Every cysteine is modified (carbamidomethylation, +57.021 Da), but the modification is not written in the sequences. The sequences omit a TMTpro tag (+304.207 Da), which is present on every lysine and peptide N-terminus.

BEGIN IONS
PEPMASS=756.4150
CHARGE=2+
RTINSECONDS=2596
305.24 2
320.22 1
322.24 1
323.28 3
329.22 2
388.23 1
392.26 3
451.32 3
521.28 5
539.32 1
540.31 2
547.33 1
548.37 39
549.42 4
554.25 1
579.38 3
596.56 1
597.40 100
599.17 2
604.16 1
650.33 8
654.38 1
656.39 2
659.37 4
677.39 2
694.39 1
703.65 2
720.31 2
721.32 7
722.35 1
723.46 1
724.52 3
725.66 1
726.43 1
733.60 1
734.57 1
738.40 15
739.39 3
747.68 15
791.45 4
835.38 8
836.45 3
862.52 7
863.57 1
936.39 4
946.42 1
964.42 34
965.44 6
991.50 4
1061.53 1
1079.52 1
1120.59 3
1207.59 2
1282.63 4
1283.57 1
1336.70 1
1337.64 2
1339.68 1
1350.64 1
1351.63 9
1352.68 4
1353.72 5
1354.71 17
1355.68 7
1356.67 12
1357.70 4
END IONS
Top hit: SEEANEPK, near certain
Modified residues: only the fixed ones | Molecular formula: C52[13C]14H108N12[15N]4O23 | Cleavages seen: 7 of 7 | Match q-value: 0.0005 | Organism: Homo sapiens | Observed mass: 1510.815 Da
Ions assigned: {"b1+": 392.26, "y1+": 451.32, "b2+": 521.28, "y2+": 548.37, "y2+ 13C": 549.42, "b3+": 650.33, "y3-H2O+": 659.37, "y3+": 677.39, "b4+": 721.32, "b4+ 13C": 722.35, "p-H2O++": 747.68, "y4+": 791.45, "b5+": 835.38, "b5+ 13C": 836.45, "y5+": 862.52, "y5+ 13C": 863.57, "a6+": 936.39, "b6+": 964.42, "b6+ 13C": 965.44, "y6+": 991.50, "b7+": 1061.53, "y7+": 1120.59}

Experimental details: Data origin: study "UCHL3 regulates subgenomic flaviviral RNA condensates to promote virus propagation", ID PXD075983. This one is from Homo sapiens. Experimental condition: strain: HEK293; material: streptavidin pulldown of cell lysate; extract: biotinylated proteins (BASU proximity labelling, streptavidin enrichment); mixed conditions: ZIKV sfRNA-BoxB or control RNA motif, Zika virus or mock infection. Proteolysis: trypsin. Acquisition: CID on Q Exactive HF. MS2 resolution: low (0.5 m/z tolerance).